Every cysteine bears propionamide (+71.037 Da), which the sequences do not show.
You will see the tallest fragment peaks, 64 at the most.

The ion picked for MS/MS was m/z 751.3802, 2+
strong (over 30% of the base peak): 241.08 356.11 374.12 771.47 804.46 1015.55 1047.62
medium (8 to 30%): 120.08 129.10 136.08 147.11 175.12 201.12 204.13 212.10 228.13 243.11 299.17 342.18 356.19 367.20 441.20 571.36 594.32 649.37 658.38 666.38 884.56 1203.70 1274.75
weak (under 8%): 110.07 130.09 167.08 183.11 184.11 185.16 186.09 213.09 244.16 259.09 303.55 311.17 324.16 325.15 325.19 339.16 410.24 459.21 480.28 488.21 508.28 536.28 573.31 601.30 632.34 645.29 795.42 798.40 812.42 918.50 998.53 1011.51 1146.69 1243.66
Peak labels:
147.11,y(1) +K
204.13,y(2) +G
367.20,y(3) +Y
480.28,y(4) +L
594.32,y(5) +N
804.46,y(7) +PL
918.50,y(8) +N
1015.55,y(9) +P
508.28,y(9)++
1243.66,y(11) +DI
259.09,b(2) +EE
374.12,b(3) +D
129.10,y(1)-H2O
130.09,y(1)-NH3
998.53,y(9)-NH3
241.08,b(2)-H2O
356.11,b(3)-H2O
184.11,internal-PN-CO
212.10,internal-PN
325.19,internal-IPN
649.37,internal-PNPLNL
136.08,imm Y
Leading candidate: EEDIPNPLNLYGK (firm, 99%)
Modifications: none | Elemental formula: C67H104N16O23 | Theoretical neutral mass: 1500.7460 Da | Error: -0.1 ppm | Bonds covered: 10 of 12 | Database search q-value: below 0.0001 | Neutral mass: 1500.746 Da
Likely interfering peptide: INAGVYILSPSVLR, charge 2, m/z 751.44; its peaks: y(1) 175.12, b(2) 228.13, b(3) 299.17, b(4) 356.19, y(5) 571.36, y(6) 658.38, y(7) 771.47, y(8) 884.56, y(9) 1047.62, y(10) 1146.69, y(11) 1203.70, y(12) 1274.75

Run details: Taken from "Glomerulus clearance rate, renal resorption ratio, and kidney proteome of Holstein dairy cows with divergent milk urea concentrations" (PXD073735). Species of origin: Bos taurus. Recorded for this sample: strain: German Holstein; material: kidney cortex and medulla; medium: total mixed ration, 15% crude protein. Digestion protease: trypsin. The experiment used Q Exactive HF as its mass spectrometer.